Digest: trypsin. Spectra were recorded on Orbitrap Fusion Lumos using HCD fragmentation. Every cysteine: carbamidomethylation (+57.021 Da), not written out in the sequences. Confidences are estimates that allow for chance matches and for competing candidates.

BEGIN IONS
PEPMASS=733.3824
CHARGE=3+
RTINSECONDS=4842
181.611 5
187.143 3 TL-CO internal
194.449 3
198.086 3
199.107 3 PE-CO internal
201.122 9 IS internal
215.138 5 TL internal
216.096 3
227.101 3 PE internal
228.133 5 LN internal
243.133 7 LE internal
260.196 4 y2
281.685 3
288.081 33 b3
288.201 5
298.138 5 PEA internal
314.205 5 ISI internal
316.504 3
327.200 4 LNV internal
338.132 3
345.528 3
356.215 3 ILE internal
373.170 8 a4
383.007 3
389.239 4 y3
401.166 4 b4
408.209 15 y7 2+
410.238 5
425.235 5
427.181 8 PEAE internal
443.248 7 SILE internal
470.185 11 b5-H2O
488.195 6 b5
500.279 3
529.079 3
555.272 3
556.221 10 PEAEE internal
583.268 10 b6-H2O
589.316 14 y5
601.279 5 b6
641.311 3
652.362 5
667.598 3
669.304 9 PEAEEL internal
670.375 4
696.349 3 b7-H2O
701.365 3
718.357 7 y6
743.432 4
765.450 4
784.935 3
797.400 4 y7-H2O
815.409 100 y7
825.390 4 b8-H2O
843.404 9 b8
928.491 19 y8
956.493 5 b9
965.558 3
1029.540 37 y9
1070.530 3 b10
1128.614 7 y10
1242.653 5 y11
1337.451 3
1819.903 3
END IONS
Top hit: DGDISILELNVTLPEAEELK (prob. 99%)
Molecular formula: C96H160N22O36
Matched intensity: 82%
Bond coverage: 14 of 19
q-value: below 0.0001
Neutral mass: 2197.125 Da